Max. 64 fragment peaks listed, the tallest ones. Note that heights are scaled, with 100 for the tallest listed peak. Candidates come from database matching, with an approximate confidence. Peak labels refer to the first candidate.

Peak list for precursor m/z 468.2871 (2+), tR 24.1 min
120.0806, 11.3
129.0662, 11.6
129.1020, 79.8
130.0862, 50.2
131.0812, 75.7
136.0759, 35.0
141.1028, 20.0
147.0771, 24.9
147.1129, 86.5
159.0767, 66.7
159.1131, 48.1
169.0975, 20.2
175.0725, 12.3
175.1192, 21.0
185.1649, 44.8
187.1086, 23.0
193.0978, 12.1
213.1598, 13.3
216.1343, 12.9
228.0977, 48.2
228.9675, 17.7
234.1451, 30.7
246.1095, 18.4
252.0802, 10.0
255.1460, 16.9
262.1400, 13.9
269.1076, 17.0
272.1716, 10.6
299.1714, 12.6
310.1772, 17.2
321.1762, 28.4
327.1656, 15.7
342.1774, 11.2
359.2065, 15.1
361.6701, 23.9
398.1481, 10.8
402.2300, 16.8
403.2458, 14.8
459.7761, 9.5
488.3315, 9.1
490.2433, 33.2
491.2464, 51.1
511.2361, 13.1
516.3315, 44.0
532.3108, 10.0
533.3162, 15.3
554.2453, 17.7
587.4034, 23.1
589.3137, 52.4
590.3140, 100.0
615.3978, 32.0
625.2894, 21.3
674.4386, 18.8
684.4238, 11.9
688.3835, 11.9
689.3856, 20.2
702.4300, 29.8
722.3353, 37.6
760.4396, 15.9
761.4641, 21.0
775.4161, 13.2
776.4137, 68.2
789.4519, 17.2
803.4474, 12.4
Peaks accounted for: y1 +K = 147.11, y2 +S = 234.15, y3 +S = 321.18, b3 +RFV = 403.25, b4 +I = 516.33, b5 +V = 615.40, b6 +S = 702.43, y1-H2O = 129.10, y1-NH3 = 130.09, y2-H2O = 216.13, b6-H2O = 684.42, a4 = 488.33, a5 = 587.40, a6 = 674.44, p-NH3++ = 459.78, imm. F = 120.08
Best match: RFVIVSSK
Probability: 0.98
Modified residues: none | Monoisotopic mass: 934.5600 Da | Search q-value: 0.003

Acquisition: Proteolysis was carried out with trypsin. Acquired on Orbitrap Exploris 480 with HCD.